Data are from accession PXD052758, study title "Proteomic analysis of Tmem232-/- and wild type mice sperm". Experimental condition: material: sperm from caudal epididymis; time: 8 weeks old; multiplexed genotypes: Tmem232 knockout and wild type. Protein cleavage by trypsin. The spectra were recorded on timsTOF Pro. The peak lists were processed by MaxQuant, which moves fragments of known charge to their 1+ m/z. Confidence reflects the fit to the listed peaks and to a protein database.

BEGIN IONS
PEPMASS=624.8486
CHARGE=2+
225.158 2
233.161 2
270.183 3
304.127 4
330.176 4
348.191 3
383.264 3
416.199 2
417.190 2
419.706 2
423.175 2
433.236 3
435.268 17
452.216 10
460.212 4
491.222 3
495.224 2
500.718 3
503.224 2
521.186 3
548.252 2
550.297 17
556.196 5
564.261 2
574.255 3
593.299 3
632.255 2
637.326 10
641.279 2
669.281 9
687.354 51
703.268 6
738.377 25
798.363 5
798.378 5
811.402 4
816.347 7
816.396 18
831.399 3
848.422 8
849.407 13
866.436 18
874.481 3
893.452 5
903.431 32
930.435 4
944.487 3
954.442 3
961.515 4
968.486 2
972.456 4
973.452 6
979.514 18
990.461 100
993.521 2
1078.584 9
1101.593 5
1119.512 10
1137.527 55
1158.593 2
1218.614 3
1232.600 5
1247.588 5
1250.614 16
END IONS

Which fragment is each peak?
y4+	433.236
y6+ +GF	637.326
y7+ +T	738.377
y8+ +Q	866.436
y9+ +L	979.514
y10+ +V	1078.584
b3+ +AVV	270.183
b4+ +L	383.264
y8-H2O+	848.422
y8-NH3+	849.407
y9-H2O+	961.515

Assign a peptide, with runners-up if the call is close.
AVVLQTGFNTAK
How sure: near certain